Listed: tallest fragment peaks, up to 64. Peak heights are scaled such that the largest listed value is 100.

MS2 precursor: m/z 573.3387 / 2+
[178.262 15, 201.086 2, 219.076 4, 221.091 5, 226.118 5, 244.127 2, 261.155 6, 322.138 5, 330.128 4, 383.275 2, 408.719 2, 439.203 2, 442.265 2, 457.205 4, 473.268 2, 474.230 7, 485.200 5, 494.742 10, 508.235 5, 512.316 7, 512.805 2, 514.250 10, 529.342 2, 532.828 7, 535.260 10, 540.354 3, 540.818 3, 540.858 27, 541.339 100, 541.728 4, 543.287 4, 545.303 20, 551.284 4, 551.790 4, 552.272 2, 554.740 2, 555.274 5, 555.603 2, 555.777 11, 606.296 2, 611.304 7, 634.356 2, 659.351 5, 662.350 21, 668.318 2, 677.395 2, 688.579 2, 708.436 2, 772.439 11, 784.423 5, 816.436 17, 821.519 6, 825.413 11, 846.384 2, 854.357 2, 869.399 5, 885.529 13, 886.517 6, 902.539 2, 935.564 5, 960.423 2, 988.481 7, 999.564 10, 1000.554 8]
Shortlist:
  RLLEM[Oxidation]ILNK (confidence 0.90)
Elemental formula: C50H92N14O14S
Calculated monoisotopic mass: 1144.6638 Da
Precursor error: -0.8 ppm
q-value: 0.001
Taxon: Homo sapiens
Neutral mass: 1144.663 Da
Residues whose order the peaks leave open: R1-L3
Assignments: y2-NH3 (244.127), y2 (261.155), b3 (383.275), b4 (512.316), prec-CH4SO²⁺ (541.339), y5 (634.356), b5 (659.351), b6-CH4SO (708.436), b6 (772.439), b7-CH4SO (821.519), b7 (885.529), b8-CH4SO (935.564), b8 (999.564)

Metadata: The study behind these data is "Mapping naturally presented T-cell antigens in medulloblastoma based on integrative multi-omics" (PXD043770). In terms of species, the sample is from Homo sapiens. Experimental condition: material: brain tumor tissue; clinical group: medulloblastoma; extract: HLA class I immunoprecipitation (W6/32). The analysis was done without digesting the sample with a protease. Mass spectrometer Orbitrap Fusion Lumos, fragmentation CID.